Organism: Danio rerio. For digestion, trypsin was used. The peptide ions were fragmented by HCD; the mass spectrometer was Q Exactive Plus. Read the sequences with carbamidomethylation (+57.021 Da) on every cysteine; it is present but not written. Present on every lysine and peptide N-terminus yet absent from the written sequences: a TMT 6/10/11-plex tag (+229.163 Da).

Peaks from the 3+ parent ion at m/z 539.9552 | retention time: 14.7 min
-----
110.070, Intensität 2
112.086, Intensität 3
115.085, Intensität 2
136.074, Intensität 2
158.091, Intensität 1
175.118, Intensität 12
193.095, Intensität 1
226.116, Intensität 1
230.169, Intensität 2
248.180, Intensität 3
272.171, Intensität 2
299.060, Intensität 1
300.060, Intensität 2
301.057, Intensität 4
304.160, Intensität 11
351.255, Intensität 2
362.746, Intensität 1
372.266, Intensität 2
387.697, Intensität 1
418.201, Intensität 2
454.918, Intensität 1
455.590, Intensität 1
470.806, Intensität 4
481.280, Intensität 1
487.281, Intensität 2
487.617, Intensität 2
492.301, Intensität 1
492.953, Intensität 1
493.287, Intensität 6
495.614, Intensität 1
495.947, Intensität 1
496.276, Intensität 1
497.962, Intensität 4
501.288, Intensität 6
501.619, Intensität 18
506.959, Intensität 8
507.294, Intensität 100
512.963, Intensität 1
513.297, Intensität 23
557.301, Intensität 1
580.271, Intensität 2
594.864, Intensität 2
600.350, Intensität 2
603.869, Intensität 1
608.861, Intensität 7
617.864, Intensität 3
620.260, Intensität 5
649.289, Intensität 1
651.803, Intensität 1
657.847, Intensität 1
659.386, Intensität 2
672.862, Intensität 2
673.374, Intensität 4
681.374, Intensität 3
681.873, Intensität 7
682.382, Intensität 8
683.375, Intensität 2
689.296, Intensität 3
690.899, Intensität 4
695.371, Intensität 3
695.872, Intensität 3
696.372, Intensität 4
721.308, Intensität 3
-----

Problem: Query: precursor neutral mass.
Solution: First m/z − 1.00728, then × 3: 1616.844 Da.

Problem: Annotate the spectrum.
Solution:
112.09,imm(R-NH3)
158.09,y1-NH3
175.12,y1
230.17,intact tag
304.16,y2
372.27,b2^2
470.81,b4-H3PO4^2
507.29,precursor-H3PO4^3
580.27,y4
608.86,b6-H3PO4^2
649.29,y5-H3PO4
657.85,b6^2

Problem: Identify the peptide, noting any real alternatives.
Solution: KRQS[+79.9663]FEER, probability 0.99

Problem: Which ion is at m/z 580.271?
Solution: m/z 580.271 = y4; the last 4 residues (FEER), charge 1+.

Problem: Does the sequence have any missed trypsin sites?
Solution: 2, after K1 and R2.

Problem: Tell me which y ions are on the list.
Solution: y1, y2 and y4.